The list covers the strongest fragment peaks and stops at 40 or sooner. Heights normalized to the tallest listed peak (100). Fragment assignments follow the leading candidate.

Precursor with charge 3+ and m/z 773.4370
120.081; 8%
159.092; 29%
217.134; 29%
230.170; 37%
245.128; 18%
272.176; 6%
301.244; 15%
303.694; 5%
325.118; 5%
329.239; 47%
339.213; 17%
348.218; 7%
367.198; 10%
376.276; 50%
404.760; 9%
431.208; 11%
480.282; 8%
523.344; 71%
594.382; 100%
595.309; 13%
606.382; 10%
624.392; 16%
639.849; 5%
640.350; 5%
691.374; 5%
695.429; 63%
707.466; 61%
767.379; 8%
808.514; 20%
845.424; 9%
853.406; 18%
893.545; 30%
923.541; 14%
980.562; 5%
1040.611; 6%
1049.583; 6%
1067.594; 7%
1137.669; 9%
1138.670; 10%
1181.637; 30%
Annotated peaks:
y3 594.38
b3 523.34
b5 695.43
y4 707.47
y1 376.28
b1 329.24
tag ion 230.17
y5 893.55
b10 1181.64
int. PF-28 217.13
immonium W 159.09
b6 808.51
int. PF 245.13
b4 624.39
a1 301.24
b7 923.54
int. PPTAID 595.31
int. PFW 431.21
y7+i 1138.67
b4-18 606.38
int. PPTA 367.20
y7 1137.67
int. PPTAI 480.28
immonium F 120.08
b9 1067.59
y6 1040.61
b9-18 1049.58
b8 980.56
Peptide call: (+229.16)-VPPTAIDGSNPFWLAFK(+229.16)
Match probability: 0.99
Elemental formula: C106[13C]8H170N22[15N]2O27 | Mass error: +0.7 ppm | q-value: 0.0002 | From protein: N-acyl-aliphatic-L-amino acid amidohydrolase (Dmel\CG6465, Q9I7K3) | Measured neutral mass: 2317.289 Da | Order not fixed by the main ion series: A15-F16

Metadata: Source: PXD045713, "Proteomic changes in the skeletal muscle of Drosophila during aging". Species of origin: Drosophila melanogaster. The sample: run type: fraction series; strain: w1118; material: thorax (skeletal muscle), male; mixed conditions: age 1 week and 8 weeks; fraction: 15. Protease: trypsin. The mass spectrometer used was Orbitrap Fusion, with HCD as the fragmentation method.